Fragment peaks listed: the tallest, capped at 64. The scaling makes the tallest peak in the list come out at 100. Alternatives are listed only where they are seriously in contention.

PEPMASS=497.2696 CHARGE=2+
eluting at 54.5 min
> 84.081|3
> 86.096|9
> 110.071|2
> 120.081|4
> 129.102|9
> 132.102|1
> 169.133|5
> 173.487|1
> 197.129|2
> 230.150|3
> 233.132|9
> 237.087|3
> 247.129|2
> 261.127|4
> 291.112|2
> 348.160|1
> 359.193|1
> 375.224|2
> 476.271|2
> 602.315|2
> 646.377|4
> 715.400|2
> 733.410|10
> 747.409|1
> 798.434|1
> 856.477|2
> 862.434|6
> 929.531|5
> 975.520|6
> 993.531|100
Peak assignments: {"y1 +L": 132.102, "y2 +D": 247.129, "y3 +K": 375.224, "y4 +T": 476.271, "y6 +GL": 646.377, "y7 +S": 733.410, "b2 +M(ox)L": 261.127, "b3 +S": 348.160, "b7": 747.409, "b8 +D": 862.434, "y7-H2O": 715.400, "b2-CH4SO": 197.129, "b8-CH4SO": 798.434, "a2": 233.132, "prec": 993.531, "internal SGLT": 359.193, "immonium K-NH3": 84.081, "immonium L/I": 86.096}
Candidate peptides:
1. M(ox)LSGLTKDL - 0.99
Calculated mass: 992.5212 Da
Bond coverage: 6 of 8
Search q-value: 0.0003
Measured neutral mass: 992.525 Da

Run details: The sample was prepared from Homo sapiens. The sample: run type: fraction series; strain: SK-N-MC expressing HLA-A*02:01; material: cells; health: Ewing sarcoma; treatment: untreated; extract: HLA class I peptides (bb7.2 immunoprecipitation); fraction: 3. Keep in mind that nobody digested this sample with a protease before measuring it. Note that the instrument was Orbitrap Fusion.